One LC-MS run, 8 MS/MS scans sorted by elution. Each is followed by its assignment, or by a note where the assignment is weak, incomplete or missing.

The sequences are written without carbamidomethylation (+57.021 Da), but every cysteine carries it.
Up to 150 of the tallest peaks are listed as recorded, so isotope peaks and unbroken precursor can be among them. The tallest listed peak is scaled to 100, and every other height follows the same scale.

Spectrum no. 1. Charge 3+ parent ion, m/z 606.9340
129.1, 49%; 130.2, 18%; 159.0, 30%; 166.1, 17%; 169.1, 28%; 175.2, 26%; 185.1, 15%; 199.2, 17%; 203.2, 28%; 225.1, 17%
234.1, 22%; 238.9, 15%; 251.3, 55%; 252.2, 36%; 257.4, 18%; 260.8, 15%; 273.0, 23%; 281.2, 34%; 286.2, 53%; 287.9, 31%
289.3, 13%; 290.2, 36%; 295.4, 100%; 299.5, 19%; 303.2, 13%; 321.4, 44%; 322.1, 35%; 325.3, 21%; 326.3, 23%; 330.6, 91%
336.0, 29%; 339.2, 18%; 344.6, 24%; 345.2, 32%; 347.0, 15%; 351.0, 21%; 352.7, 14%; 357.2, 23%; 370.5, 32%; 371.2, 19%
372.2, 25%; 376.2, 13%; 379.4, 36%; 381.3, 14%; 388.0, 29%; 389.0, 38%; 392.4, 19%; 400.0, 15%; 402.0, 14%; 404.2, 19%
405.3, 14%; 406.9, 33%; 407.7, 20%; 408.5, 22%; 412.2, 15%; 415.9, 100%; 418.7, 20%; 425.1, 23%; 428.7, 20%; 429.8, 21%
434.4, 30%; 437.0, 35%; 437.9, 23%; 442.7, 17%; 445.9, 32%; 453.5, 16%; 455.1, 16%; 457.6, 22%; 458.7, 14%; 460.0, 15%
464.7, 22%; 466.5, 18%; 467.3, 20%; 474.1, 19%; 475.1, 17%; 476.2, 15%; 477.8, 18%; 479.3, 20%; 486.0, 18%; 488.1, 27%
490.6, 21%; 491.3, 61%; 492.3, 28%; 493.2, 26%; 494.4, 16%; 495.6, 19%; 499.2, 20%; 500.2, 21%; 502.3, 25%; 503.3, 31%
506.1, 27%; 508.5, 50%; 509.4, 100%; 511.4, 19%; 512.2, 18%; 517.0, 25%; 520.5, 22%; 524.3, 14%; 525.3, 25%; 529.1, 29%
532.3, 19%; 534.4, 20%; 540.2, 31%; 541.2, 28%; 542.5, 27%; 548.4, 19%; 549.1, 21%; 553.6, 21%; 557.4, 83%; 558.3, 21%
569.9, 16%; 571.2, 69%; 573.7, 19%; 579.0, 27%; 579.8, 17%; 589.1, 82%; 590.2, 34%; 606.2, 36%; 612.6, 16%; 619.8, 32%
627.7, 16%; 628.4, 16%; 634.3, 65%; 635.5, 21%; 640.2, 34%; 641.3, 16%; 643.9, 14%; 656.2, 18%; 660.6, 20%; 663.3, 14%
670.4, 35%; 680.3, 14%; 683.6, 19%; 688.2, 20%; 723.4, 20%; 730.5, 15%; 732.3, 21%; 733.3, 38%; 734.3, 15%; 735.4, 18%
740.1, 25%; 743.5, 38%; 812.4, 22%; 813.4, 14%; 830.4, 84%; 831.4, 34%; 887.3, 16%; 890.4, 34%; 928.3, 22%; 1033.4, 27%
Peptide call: LHHNSVSDPVKSEDS(+79.97)S picked at isotope +1
How sure: 0.55
Close rivals: LHHNSVSDPVKS(+79.97)EDSS picked at isotope +1 0.25; LHHNSVSDPVKSEDSS(+79.97) picked at isotope +1 0.15
Taxon: Saccharomyces cerevisiae | Measured neutral mass: 1817.780 Da (M+1 peak)
Identified fragments, assuming the first: [(175.2, "y2-H3PO4"), (251.3, "b2"), (273.0, "y2"), (290.2, "y3-H3PO4"), (295.4, "b5 2+"), (388.0, "y3"), (445.9, "b8 2+"), (464.7, "y8 2+"), (502.3, "b4"), (506.1, "y5-H3PO4"), (517.0, "y4"), (589.1, "b5"), (590.2, "b5 M+1"), (634.3, "y6-H3PO4"), (635.5, "y6-H3PO4 M+1"), (688.2, "b6"), (732.3, "y6"), (733.3, "y7-H3PO4"), (734.3, "y7-H3PO4 M+1"), (890.4, "b8"), (928.3, "y8")]

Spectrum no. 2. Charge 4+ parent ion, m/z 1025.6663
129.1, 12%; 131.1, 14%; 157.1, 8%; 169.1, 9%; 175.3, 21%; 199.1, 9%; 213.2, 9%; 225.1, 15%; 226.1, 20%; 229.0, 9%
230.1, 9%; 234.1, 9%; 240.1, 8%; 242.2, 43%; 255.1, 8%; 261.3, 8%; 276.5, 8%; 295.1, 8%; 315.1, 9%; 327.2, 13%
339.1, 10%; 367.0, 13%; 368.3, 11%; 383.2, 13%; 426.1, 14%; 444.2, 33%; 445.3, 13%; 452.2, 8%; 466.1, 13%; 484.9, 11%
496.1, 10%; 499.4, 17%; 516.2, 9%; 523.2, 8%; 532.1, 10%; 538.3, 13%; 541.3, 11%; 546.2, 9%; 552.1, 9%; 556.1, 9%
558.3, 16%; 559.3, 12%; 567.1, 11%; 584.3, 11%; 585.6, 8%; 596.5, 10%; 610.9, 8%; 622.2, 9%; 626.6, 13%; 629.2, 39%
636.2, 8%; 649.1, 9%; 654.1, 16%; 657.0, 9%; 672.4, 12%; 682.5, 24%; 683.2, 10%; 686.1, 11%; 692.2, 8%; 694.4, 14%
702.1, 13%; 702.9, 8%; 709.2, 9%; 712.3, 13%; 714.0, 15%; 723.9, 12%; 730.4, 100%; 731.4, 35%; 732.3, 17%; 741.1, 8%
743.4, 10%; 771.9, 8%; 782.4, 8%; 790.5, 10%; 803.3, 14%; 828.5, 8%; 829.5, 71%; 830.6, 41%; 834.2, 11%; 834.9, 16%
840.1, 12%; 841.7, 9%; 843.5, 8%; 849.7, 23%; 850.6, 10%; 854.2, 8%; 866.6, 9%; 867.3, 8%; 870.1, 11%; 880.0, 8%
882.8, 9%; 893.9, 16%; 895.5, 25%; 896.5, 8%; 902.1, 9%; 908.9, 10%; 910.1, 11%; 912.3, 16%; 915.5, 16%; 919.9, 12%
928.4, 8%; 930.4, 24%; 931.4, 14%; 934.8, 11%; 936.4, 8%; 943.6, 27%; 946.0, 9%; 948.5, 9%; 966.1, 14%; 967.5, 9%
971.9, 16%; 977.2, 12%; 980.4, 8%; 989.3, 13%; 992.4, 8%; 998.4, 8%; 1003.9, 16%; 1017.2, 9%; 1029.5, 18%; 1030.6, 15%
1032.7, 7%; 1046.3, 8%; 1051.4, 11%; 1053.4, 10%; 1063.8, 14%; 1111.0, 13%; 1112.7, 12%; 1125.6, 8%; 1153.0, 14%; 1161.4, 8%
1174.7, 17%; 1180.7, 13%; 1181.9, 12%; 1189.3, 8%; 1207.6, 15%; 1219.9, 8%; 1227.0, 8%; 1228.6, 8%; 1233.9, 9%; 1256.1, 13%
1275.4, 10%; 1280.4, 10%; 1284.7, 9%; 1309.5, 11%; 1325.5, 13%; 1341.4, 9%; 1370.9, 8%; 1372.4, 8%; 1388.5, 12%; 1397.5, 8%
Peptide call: LQINDS(+79.97)DNDNDDNNNDNNKGDGNDDDNNTVTANPTAR picked at isotope +1
How sure: 0.80
Measured neutral mass: 4098.636 Da (M+1 peak)
Identified fragments: [(157.1, "y1-H2O"), (175.3, "y1"), (242.2, "b2"), (444.2, "y4"), (445.3, "y4 M+1"), (452.2, "b4-NH3"), (523.2, "y10 2+"), (558.3, "y5"), (584.3, "b5"), (629.2, "y6"), (730.4, "y7"), (731.4, "y7 M+1"), (829.5, "y8"), (830.6, "y8 M+1"), (930.4, "y9"), (931.4, "y9 M+1"), (980.4, "b8"), (1388.5, "y13 or y26 2+")]

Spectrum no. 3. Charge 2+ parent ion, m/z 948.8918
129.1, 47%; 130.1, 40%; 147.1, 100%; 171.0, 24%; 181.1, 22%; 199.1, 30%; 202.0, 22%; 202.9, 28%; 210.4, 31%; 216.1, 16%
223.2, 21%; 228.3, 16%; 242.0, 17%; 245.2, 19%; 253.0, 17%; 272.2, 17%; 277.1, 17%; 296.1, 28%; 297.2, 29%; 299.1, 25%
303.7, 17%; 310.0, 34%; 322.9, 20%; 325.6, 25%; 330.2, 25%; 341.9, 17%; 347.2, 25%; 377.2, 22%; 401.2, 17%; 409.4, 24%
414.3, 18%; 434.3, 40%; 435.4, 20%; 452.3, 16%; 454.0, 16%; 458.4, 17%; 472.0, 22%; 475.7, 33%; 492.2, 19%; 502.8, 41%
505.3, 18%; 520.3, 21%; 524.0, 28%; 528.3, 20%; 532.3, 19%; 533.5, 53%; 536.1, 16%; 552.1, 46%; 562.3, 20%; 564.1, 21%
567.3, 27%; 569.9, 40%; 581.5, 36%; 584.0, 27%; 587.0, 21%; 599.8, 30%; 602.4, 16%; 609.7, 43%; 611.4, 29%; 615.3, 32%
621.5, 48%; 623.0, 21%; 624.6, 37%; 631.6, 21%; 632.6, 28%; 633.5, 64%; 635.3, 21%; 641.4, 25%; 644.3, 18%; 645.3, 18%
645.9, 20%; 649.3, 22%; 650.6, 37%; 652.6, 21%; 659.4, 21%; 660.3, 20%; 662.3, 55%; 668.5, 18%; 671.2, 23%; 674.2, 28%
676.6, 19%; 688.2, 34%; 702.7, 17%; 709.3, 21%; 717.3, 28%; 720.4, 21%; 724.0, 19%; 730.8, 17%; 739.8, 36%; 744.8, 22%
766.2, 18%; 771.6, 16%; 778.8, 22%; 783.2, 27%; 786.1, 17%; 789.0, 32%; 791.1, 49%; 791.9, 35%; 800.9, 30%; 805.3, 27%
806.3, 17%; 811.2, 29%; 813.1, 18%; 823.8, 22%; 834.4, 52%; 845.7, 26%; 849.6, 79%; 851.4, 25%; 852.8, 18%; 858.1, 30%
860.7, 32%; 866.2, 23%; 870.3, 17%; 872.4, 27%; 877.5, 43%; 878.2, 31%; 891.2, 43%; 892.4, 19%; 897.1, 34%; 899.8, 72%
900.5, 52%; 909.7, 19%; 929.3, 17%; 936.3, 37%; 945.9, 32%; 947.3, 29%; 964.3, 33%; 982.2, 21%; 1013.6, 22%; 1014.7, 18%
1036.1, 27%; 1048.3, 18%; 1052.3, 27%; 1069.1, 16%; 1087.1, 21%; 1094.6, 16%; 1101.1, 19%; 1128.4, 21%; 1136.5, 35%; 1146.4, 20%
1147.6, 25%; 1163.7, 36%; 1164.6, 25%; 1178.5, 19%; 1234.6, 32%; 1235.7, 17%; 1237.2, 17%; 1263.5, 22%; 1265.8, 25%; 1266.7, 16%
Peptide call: T(+79.97)PDSDHDDVGDEVSSIK picked at isotope +1
How sure: 0.75
Close rivals: TPDS(+79.97)DHDDVGDEVSSIK picked at isotope +1 0.20
Taxon: Saccharomyces cerevisiae | Measured neutral mass: 1895.769 Da (M+1 peak)
Identified fragments, assuming the first: [(129.1, "y1-H2O"), (147.1, "y1"), (181.1, "b2-H3PO4"), (296.1, "b3-H3PO4"), (347.2, "y3"), (434.3, "y4"), (533.5, "y5"), (633.5, "b12-H3PO4 2+"), (635.3, "b6-H3PO4"), (662.3, "y6"), (834.4, "y8"), (858.1, "y16 2+"), (899.8, "precursor-H3PO4 2+"), (964.3, "b9-H3PO4"), (1048.3, "y10"), (1136.5, "b11-H3PO4"), (1163.7, "y11"), (1164.6, "y11 M+1"), (1234.6, "b11"), (1235.7, "b11 M+1")]

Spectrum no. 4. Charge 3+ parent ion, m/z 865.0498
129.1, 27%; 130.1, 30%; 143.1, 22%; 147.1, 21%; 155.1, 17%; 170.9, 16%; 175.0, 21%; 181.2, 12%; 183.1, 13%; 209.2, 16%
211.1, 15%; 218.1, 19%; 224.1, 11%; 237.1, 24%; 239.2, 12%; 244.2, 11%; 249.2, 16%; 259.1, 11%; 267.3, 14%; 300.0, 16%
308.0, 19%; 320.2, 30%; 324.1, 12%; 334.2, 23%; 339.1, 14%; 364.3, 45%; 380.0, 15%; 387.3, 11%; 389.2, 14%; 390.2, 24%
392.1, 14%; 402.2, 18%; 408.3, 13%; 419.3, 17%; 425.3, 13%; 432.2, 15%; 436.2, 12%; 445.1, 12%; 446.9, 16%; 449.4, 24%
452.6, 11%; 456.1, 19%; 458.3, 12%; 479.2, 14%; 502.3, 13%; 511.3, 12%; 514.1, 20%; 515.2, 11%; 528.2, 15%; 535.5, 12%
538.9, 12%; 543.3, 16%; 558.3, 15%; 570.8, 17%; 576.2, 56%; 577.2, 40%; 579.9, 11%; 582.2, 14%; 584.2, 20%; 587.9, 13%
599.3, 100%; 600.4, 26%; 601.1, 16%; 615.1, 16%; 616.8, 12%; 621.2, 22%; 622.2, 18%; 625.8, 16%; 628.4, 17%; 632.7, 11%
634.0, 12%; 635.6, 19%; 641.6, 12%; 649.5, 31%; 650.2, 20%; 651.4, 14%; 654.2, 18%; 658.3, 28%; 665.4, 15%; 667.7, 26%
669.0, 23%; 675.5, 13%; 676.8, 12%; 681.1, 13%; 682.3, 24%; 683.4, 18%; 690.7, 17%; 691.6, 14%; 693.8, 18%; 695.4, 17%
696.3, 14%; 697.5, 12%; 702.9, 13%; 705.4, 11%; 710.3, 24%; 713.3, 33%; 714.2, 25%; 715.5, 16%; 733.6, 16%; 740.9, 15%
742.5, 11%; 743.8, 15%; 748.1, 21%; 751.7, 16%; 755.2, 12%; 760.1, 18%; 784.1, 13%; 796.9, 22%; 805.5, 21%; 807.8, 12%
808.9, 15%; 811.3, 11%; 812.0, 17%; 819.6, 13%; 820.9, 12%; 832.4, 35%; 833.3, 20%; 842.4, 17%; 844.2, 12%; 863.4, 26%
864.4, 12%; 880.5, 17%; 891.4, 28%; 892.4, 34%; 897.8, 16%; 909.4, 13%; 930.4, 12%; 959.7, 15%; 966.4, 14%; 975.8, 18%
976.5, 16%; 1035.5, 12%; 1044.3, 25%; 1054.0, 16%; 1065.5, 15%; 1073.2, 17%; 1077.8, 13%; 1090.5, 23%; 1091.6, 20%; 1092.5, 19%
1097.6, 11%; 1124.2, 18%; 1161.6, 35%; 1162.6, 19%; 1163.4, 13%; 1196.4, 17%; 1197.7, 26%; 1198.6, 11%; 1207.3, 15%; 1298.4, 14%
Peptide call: T(+79.97)YSLHEPTDAVHANIDTAPDGCK picked at isotope +1
How sure: 0.70
Close rivals: TYS(+79.97)LHEPTDAVHANIDTAPDGCK picked at isotope +1 0.25
Taxon: Saccharomyces cerevisiae | Measured neutral mass: 2592.128 Da (M+1 peak)
Identified fragments, assuming the first: [(129.1, "y1-H2O"), (130.1, "y1-NH3"), (147.1, "y1"), (334.2, "b3-H3PO4"), (364.3, "y3"), (432.2, "b3 or y8 2+"), (479.2, "y4"), (558.3, "y5-H2O"), (576.2, "y5"), (599.3, "b11-H3PO4 2+"), (649.5, "b17 3+ or y12 2+"), (682.3, "b5"), (702.9, "b13-H3PO4 2+"), (713.3, "b6-H3PO4"), (808.9, "b14 2+"), (811.3, "b6"), (832.4, "precursor-H3PO4 3+"), (1090.5, "y10"), (1091.6, "y10 M+1"), (1161.6, "y11"), (1162.6, "y11 M+1")]

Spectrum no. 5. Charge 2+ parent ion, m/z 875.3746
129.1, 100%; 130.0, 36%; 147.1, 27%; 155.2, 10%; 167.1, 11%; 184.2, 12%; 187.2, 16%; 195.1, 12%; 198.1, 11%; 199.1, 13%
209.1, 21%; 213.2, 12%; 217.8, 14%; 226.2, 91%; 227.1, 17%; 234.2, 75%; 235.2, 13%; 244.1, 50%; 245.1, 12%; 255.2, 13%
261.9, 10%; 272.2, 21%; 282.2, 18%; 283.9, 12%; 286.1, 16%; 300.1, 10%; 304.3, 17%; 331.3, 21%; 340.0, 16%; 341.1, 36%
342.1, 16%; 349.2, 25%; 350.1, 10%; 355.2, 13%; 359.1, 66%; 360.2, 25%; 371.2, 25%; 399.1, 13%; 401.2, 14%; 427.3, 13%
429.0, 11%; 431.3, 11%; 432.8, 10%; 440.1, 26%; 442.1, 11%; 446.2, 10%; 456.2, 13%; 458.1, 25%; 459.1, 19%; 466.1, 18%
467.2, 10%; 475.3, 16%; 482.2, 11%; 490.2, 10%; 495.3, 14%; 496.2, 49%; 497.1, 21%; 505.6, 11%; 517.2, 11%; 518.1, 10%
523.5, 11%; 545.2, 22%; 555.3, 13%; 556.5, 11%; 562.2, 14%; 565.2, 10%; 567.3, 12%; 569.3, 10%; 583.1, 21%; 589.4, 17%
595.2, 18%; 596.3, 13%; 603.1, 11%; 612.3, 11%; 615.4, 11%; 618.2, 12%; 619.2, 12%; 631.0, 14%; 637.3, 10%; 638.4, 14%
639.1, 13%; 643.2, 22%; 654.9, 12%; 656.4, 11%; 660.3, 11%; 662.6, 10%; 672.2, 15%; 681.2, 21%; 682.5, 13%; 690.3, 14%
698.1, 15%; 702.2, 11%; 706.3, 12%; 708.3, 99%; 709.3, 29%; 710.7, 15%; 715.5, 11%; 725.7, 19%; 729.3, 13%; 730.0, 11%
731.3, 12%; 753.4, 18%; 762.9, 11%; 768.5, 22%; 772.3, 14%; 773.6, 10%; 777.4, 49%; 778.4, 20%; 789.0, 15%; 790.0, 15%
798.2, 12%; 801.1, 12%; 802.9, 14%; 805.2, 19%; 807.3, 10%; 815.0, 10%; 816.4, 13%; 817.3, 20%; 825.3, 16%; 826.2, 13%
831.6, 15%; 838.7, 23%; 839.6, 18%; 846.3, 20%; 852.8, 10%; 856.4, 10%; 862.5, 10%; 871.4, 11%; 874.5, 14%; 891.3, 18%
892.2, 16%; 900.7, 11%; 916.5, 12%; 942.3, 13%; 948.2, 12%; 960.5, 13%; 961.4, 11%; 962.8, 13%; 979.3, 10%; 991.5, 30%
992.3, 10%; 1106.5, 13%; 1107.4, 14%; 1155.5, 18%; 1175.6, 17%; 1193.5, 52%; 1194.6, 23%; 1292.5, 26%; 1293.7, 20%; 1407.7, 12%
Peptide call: DKDVSDTLS(+79.97)PDFDSK picked at isotope +1
How sure: 0.95
Close rivals: DKDVSDT(+79.97)LSPDFDSK picked at isotope +1 0.05
Formula: C70H110N17O33P | Explained intensity: 38% | Taxon: Saccharomyces cerevisiae | Measured neutral mass: 1748.735 Da (M+1 peak)
Identified fragments, assuming the first: [(129.1, "y1-H2O"), (147.1, "y1"), (226.2, "b2-H2O"), (234.2, "y2"), (244.1, "b2"), (341.1, "b3-H2O"), (349.2, "y3"), (359.1, "b3"), (440.1, "b4-H2O"), (458.1, "b4"), (496.2, "y4"), (497.1, "y4 M+1"), (545.2, "b5 or y9 2+"), (643.2, "b6-NH3"), (660.3, "b6"), (690.3, "y6-H2O"), (708.3, "y6"), (709.3, "y6 M+1"), (777.4, "y7-H3PO4"), (778.4, "y7-H3PO4 M+1"), (991.5, "y9-H3PO4"), (1106.5, "y10-H3PO4"), (1155.5, "b11-H3PO4"), (1193.5, "y11-H3PO4"), (1194.6, "y11-H3PO4 M+1"), (1292.5, "y12-H3PO4"), (1293.7, "y12-H3PO4 M+1")]

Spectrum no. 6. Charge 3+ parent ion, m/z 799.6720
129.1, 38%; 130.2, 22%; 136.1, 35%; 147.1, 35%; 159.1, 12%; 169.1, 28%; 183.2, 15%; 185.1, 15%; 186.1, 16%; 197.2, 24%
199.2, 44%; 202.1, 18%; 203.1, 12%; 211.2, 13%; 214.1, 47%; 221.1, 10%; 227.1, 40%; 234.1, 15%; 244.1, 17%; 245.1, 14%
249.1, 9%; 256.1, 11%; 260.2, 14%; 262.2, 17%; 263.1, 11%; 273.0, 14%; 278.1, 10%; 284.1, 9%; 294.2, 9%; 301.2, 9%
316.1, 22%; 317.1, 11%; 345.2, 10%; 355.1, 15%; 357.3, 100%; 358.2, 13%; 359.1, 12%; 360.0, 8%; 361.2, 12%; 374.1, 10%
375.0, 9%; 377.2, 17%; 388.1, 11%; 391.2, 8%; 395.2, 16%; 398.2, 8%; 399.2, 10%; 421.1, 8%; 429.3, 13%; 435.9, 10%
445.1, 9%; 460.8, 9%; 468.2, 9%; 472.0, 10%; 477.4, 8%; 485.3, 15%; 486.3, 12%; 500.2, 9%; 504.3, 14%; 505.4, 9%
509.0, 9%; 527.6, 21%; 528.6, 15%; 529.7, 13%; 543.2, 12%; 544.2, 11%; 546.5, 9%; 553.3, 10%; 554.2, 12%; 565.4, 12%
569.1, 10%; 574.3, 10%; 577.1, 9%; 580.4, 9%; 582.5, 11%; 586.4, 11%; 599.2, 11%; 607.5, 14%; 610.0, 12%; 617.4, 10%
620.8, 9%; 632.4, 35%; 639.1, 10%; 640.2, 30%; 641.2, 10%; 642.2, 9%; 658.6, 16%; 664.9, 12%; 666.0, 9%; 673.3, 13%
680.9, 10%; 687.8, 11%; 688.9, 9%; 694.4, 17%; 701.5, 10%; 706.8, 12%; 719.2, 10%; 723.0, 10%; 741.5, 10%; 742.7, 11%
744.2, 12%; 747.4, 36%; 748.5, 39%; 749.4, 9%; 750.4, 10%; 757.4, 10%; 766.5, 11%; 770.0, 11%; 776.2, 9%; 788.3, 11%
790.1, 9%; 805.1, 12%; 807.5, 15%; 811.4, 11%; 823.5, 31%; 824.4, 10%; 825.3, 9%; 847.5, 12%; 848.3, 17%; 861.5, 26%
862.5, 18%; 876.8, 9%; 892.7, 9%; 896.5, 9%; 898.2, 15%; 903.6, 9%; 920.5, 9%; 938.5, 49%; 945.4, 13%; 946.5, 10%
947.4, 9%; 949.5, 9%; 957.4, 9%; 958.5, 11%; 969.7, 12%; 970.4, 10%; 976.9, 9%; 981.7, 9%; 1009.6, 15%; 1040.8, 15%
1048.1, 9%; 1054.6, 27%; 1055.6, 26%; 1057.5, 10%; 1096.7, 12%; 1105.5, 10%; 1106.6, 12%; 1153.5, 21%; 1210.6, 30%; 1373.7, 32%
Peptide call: VNFDSANNM(+15.99)S(+79.97)DEDGGDFKPLK picked at isotope +1
How sure: 0.85
Close rivals: VNFDS(+79.97)ANNM(+15.99)SDEDGGDFKPLK picked at isotope +1 0.10
Formula: C97H147N26O41PS | Explained intensity: 22% | Taxon: Saccharomyces cerevisiae | Measured neutral mass: 2395.994 Da (M+1 peak)
Identified fragments, assuming the first: [(129.1, "y1-H2O"), (147.1, "y1"), (186.1, "a2"), (214.1, "b2"), (260.2, "y2"), (357.3, "y3"), (358.2, "y3 M+1"), (361.2, "b3"), (485.3, "y4"), (553.3, "y10 2+"), (632.4, "y5"), (694.4, "y12 2+"), (747.4, "y6"), (748.5, "b7"), (749.4, "b7 M+1"), (861.5, "y8"), (862.5, "y8 M+1"), (958.5, "y9-H2O"), (1105.5, "y10")]

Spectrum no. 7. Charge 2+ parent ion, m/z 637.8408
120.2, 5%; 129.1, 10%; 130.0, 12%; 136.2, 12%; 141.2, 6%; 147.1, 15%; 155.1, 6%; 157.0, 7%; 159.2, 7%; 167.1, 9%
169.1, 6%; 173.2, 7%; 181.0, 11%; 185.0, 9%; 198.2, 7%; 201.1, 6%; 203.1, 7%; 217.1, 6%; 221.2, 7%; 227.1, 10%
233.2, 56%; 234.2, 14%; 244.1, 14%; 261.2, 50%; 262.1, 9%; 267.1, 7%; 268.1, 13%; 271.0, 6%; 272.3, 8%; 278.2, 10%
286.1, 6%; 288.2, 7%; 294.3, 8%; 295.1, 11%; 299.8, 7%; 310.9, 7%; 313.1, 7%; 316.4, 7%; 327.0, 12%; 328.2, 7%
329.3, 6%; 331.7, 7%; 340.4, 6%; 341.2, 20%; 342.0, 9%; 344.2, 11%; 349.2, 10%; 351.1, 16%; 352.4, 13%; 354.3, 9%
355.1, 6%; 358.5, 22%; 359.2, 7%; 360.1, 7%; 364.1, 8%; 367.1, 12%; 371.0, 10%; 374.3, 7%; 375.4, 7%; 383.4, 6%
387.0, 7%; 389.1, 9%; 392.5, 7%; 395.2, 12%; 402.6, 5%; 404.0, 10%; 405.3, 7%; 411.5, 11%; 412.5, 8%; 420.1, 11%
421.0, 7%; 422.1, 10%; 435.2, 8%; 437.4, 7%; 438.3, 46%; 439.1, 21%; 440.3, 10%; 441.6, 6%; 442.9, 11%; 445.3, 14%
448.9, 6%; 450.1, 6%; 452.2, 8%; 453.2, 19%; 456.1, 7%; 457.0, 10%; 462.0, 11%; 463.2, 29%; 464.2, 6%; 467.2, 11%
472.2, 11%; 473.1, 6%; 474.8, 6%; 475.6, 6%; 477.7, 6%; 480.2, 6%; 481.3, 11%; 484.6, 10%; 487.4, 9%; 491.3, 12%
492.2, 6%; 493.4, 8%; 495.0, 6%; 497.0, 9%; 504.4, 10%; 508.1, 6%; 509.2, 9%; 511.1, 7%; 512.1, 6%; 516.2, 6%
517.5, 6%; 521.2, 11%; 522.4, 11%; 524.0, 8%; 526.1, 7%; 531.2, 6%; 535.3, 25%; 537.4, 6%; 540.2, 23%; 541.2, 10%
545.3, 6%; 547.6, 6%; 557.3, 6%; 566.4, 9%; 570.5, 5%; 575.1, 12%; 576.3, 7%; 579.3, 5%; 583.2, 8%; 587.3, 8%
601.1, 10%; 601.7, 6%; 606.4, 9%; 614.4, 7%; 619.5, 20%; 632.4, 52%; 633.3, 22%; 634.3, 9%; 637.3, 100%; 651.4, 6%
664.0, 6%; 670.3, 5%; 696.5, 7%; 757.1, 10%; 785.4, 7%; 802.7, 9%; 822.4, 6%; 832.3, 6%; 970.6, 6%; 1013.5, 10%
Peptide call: LFIS(+79.97)TPPPPPK picked at isotope +1
How sure: 0.55
Close rivals: LFIST(+79.97)PPPPPK picked at isotope +1 0.45
Taxon: Saccharomyces cerevisiae | Measured neutral mass: 1273.667 Da (M+1 peak)
Identified fragments, assuming the first: [(129.1, "y1-H2O"), (147.1, "y1"), (233.2, "a2"), (244.1, "y2"), (261.2, "b2"), (341.2, "y3"), (374.3, "b3"), (438.3, "y4"), (535.3, "y5"), (541.2, "b4"), (632.4, "y6"), (633.3, "y6 M+1"), (1013.5, "y9")]

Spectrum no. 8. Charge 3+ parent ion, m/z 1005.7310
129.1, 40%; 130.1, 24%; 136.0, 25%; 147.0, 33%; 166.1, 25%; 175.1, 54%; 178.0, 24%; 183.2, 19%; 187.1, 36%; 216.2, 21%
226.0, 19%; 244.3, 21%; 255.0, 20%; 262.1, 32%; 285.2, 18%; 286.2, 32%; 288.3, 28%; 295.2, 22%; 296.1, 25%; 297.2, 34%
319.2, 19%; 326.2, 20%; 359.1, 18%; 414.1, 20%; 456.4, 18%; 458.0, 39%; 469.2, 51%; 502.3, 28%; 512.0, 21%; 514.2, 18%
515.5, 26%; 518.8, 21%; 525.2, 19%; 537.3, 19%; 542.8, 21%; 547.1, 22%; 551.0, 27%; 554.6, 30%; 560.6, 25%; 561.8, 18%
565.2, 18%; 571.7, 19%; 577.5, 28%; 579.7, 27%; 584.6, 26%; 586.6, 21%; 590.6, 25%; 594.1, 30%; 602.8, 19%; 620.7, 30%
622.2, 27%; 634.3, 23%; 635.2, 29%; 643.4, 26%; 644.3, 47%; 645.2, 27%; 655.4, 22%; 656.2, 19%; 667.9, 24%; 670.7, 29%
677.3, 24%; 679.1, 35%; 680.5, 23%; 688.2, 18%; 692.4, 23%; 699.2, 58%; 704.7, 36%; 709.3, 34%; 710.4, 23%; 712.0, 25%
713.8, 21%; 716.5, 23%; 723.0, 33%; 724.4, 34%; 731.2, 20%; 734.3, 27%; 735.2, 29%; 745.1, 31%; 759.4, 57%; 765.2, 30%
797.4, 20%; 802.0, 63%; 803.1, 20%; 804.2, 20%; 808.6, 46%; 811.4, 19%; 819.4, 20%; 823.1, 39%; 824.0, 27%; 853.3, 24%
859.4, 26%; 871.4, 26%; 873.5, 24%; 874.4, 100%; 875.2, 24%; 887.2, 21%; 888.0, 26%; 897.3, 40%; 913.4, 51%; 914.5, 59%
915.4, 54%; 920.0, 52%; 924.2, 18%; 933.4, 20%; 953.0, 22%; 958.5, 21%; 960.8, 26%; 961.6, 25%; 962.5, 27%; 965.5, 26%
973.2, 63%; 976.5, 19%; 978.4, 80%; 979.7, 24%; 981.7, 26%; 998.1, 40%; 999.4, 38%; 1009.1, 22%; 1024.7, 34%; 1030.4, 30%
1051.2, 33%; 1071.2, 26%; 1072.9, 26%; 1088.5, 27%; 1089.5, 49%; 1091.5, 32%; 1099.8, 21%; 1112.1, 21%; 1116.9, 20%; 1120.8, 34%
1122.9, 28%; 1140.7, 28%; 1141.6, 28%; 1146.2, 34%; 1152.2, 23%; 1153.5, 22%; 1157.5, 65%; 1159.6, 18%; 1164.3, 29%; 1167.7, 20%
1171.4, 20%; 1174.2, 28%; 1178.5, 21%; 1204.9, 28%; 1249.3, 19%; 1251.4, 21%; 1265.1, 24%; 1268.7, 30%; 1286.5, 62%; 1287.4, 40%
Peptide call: WRGEDDDSKDES(+79.97)DIEEDVDDDFFR picked at isotope +1
How sure: 0.85
Close rivals: WRGEDDDS(+79.97)KDESDIEEDVDDDFFR picked at isotope +1 0.15
Formula: C122H173N32O56P | Explained intensity: 20% | Taxon: Saccharomyces cerevisiae | Measured neutral mass: 3014.171 Da (M+1 peak)
Identified fragments, assuming the first: [(175.1, "y1"), (326.2, "b2-NH3"), (469.2, "y3"), (602.8, "b10 2+"), (644.3, "b5"), (699.2, "y5"), (759.4, "b6 or b13-H3PO4 2+"), (808.6, "b13 2+"), (874.4, "b7"), (913.4, "y7"), (933.4, "a8"), (973.2, "precursor-H3PO4 3+"), (999.4, "precursor-H2O 3+"), (1071.2, "y17 2+"), (1089.5, "b9"), (1157.5, "y9"), (1286.5, "y10"), (1287.4, "y10 M+1")]

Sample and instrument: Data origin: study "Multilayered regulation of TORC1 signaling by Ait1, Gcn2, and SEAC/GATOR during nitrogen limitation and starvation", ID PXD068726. Organism(s): Saccharomyces cerevisiae. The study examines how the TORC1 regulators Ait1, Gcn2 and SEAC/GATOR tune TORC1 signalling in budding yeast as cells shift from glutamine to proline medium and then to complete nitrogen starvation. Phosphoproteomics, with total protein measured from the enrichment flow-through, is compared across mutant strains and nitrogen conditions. The protease here was trypsin. Which instrument? Orbitrap Fusion Lumos. Fragment masses are of low resolution, good to about 0.5 m/z.